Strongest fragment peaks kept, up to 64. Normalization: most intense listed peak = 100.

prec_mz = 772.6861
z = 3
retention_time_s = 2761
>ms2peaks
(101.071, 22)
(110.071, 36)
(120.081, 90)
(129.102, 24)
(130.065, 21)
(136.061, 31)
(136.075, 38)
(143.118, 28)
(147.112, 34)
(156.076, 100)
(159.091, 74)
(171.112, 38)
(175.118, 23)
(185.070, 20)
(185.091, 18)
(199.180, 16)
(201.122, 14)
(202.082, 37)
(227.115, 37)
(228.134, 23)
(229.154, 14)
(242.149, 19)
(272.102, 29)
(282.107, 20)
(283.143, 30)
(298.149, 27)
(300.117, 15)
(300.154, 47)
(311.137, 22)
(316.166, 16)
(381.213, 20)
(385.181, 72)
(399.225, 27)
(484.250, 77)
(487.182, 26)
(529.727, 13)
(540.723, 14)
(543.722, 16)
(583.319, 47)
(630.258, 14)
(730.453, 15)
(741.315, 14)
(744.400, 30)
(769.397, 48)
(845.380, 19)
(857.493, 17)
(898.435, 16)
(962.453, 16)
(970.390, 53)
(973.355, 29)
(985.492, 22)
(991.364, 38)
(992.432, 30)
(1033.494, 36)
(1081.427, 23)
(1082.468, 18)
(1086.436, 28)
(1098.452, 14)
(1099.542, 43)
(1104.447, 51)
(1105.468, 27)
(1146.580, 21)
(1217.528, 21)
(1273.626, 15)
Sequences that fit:
#1 LGQAAM(ox)GEAFLLQGGDC(cam)AESFK [90%]
Modifications: oxidation on M6 and carbamidomethylation on C17
Chemical formula: C99H154N26O34S2
Calculated monoisotopic mass: 2315.0562 Da
Bonds covered: 7 of 21
Order not fixed by the main ion series: L1-G2, Q3-A9, F10-L12, G14-D16, C17-E19, S20-F21
Peaks accounted for:
immonium Q 101.07
immonium F 120.08
y1-H2O 129.10
a2 143.12
y1 147.11
b2 171.11
y3 381.21
y10-H2O++ 540.72
y6 741.32
b9 845.38
y9 970.39
y10-NH3 1081.43
y10 1098.45

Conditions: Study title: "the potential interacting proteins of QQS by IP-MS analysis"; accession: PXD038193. The sample is from Arabidopsis thaliana. Sample details: material: anthers; time: flower stage 12-15; genotype: QQS overexpression (35S:QQS-Flag); extract: anti-FLAG immunoprecipitation. Protease: trypsin. Instrument: LTQ, HCD.